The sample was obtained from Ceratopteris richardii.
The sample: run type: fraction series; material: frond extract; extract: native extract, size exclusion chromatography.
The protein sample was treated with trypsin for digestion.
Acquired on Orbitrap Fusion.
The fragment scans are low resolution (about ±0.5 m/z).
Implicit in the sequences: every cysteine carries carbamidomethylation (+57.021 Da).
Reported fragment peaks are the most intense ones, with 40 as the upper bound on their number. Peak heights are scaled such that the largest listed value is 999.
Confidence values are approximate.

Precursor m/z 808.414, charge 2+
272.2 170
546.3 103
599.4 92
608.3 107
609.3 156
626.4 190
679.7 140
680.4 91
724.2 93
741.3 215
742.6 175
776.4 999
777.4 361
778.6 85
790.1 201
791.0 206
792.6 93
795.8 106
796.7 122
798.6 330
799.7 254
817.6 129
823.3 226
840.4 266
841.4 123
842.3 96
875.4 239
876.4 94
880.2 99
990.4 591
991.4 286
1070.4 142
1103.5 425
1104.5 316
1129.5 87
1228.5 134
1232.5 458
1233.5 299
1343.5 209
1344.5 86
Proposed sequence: VANVEIDVPAMMAQK
Match confidence: 99%
Other candidates: nothing close
Calculated monoisotopic mass: 1614.8109 Da; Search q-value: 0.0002; Protein match: Dihydrolipoyl dehydrogenase (KP509_33G058700, A0A8T2QQI5); Location: 124-138; Species: Ceratopteris richardii; Residues the ladder does not order: V1-V4, P9-K15
Ions assigned:
| m/z | ion |
|---|---|
| 608.3 | b6-H2O or y5 |
| 609.3 | b6-NH3 |
| 626.4 | b6 |
| 724.2 | b7-NH3 |
| 741.3 | b7 |
| 776.4 | y7 |
| 777.4 | y7 13C |
| 823.3 | b8-NH3 |
| 840.4 | b8 |
| 841.4 | b8 13C |
| 875.4 | y8 |
| 876.4 | y8 13C |
| 990.4 | y9 |
| 991.4 | y9 13C |
| 1103.5 | y10 |
| 1104.5 | y10 13C |
| 1232.5 | y11 |
| 1233.5 | y11 13C |